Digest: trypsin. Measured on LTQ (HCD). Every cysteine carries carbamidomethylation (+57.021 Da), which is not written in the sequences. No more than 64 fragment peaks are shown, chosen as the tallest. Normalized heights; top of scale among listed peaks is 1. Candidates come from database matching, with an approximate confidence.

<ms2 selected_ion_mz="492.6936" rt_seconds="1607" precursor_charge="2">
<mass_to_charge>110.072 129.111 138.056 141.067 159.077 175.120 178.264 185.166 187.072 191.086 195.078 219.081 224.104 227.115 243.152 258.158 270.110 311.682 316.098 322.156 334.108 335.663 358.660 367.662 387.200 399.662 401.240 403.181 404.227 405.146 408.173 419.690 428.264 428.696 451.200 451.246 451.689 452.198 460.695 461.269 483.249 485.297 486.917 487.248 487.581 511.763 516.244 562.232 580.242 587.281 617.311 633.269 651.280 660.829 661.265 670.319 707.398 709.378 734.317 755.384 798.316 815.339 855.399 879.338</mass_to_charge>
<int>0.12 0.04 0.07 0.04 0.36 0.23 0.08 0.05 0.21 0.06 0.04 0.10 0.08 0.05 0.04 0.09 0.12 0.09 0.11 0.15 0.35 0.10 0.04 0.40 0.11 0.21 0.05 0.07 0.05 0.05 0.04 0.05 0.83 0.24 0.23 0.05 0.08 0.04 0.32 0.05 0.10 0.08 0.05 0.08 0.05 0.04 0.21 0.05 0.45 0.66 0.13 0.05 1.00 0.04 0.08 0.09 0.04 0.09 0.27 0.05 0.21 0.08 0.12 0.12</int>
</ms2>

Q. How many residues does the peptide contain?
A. Residue count: 8.

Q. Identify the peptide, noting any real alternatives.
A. DAM[Oxidation]AEEM[Oxidation]R
Estimated probability: 0.99
Alternative assignments: none

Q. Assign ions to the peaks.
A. [(159.077, "a2"), (175.120, "y1"), (187.072, "b2"), (258.158, "y2-CH4SO"), (270.110, "b3-CH4SO"), (316.098, "b3-H2O"), (322.156, "y2"), (334.108, "b3"), (367.662, "y6-CH4SO++"), (387.200, "y3-CH4SO"), (399.662, "y6++"), (405.146, "b4"), (451.200, "y3"), (460.695, "precursor-CH4SO++"), (516.244, "y4-CH4SO"), (562.232, "y4-H2O"), (580.242, "y4"), (587.281, "y5-CH4SO"), (633.269, "y5-H2O"), (651.280, "y5"), (734.317, "y6-CH4SO"), (798.316, "y6")]

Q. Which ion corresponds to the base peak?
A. The peak at m/z 651.280 is the ion y5, which here means the last 5 residues (AEEMR), charge 1+.

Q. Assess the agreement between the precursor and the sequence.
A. The computed m/z is 492.6917; the error is therefore +3.9 ppm.

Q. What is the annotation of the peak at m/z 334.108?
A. Peak m/z 334.108 -> b3: the first 3 residues (DAM), charge 1+.